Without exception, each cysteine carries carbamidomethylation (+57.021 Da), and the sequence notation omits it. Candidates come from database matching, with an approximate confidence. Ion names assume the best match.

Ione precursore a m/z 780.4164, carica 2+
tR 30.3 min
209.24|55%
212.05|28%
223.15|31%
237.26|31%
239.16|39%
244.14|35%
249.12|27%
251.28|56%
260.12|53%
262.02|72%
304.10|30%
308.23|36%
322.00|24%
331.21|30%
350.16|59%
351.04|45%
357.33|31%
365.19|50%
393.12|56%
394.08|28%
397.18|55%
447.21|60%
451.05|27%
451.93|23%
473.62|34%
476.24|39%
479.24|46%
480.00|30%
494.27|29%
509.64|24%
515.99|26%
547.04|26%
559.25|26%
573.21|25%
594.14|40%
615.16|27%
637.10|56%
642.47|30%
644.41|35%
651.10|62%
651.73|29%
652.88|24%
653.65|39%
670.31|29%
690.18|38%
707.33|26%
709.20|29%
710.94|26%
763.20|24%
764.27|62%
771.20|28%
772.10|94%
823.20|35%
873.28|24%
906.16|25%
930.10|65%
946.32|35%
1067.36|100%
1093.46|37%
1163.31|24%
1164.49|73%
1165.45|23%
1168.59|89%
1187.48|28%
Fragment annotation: 260.12 (y2 +LK) | 397.18 (y3 +H) | 615.16 (y5 +FA) | 393.12 (b4) | 494.27 (b5 +T) | 1163.31 (b11) | 707.33 (b13++ +HL) | 476.24 (b5-H2O) | 670.31 (b7-H2O) | 771.20 (precursor-H2O++)
Top hit: GVVHTHGWAFAHLK
Assignment confidence: 98%
Modified residues: none
Chemical formula: C74H106N22O16
Monoisotopic mass: 1558.8157 Da
Error: +1.6 ppm
Matched intensity: 14%
Backbone bonds with an ion: 6 of 13
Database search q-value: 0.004
Source protein: Uncharacterized acyl--CoA ligase YtcI (ytcI, C0SPB0)
Protein positions: 187-200
Measured neutral mass: 1558.818 Da
Residues whose order the peaks leave open: G1-H4, H6-A9, F10-A11

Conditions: Sample: Bacillus subtilis subsp. subtilis NCIB 3610 = ATCC 6051 = DSM 10. Sample details: strain: NCIB 3610; material: pellicle biofilm cells; time: 32 h. Peptides were generated by digestion with trypsin. Method used for fragmentation: HCD. The fragment scans are low resolution (about ±0.5 m/z).